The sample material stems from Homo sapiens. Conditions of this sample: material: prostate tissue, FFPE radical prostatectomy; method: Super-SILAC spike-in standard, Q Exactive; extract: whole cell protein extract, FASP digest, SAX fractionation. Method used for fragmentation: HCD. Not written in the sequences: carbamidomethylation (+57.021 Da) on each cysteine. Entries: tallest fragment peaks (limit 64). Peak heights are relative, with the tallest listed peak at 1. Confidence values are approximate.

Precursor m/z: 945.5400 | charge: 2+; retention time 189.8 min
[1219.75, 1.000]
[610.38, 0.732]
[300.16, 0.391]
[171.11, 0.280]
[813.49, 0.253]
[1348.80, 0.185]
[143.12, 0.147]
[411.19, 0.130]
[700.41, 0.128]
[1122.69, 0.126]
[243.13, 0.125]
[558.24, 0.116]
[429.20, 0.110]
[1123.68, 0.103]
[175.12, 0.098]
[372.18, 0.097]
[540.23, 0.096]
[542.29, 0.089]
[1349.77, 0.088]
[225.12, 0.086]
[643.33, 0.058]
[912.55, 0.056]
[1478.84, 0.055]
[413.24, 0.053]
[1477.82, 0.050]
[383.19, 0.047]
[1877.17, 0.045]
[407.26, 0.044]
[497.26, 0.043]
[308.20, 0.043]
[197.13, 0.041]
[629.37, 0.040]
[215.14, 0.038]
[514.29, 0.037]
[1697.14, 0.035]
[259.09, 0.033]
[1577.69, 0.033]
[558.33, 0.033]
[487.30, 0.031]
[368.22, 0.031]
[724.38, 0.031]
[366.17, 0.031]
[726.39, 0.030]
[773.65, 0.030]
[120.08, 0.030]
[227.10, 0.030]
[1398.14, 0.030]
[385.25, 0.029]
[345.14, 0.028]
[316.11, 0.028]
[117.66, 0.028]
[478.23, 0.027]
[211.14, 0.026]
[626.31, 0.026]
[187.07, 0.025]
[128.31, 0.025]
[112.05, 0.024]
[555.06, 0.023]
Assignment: GIELEEPPLVLAAANVVR
Conf.: secure, 99%
Modified residues: none
Elemental formula: C85H144N22O26
Calculated mass: 1889.0622 Da
Explained intensity: 76%
Cleavages seen: 13 of 17
Protein match: Proteasome subunit beta type-9 (PSMB9, P28065)
Residues: 87-104
Species: Homo sapiens
Identified fragments: 1219.75 y12 | 610.38 y12^2 | 300.16 b3 | 171.11 b2 | 813.49 y8 | 1348.80 y13 | 143.12 a2 | 700.41 y7 | 1122.69 y11 | 243.13 int(IE) | 175.12 y1 | 372.18 int(ELE) | 542.29 b5 | 225.12 int(IE-H2O) | 912.55 y9 | 1478.84 y14 M+1 | 413.24 b4 | 1477.82 y14 | 407.26 int(PPLV) | 308.20 int(PPL) | 629.37 y6 | 215.14 int(IE-CO) | 514.29 a5 | 259.09 int(EE) | 558.33 y5 | 487.30 y4 | 227.10 int(EP) | 385.25 a4 | 211.14 int(PL)